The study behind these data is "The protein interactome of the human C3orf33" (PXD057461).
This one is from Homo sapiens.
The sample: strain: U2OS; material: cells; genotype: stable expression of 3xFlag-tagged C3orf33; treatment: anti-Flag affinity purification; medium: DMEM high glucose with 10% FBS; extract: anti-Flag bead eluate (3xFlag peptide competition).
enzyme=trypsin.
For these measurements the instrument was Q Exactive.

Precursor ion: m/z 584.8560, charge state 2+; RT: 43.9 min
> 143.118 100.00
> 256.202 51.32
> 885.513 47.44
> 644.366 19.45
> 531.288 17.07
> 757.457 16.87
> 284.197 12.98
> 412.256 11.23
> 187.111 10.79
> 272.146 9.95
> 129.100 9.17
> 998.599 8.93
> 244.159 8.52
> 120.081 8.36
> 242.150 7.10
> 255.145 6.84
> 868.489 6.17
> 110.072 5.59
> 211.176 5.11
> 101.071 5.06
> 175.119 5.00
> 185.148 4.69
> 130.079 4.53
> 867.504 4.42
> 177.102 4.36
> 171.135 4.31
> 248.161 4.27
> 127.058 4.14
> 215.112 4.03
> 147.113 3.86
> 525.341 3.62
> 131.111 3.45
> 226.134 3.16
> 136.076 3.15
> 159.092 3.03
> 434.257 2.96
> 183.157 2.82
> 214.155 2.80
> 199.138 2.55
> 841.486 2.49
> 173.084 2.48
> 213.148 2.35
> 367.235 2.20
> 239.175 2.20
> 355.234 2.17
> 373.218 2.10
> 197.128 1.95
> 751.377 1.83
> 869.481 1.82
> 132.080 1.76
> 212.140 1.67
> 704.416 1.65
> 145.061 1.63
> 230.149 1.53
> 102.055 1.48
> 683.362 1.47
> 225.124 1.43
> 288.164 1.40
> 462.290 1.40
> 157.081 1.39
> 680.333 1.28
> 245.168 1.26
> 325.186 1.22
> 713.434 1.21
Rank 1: [Carbamidomethyl]-IIQLLGTTPR
Confidence: likely
Neutral mass: 1167.697 Da
Fragment matches:
101.071: imm(Q)
143.118: a1
175.119: y1
214.155: internal IQ-CO
242.150: internal IQ
255.145: y2-NH3
256.202: a2
284.197: b2
355.234: internal IQL
373.218: y3
412.256: b3
434.257: y8-H2O^2
525.341: b4
531.288: y5
644.366: y6
757.457: y7
867.504: y8-H2O
868.489: y8-NH3
885.513: y8
998.599: y9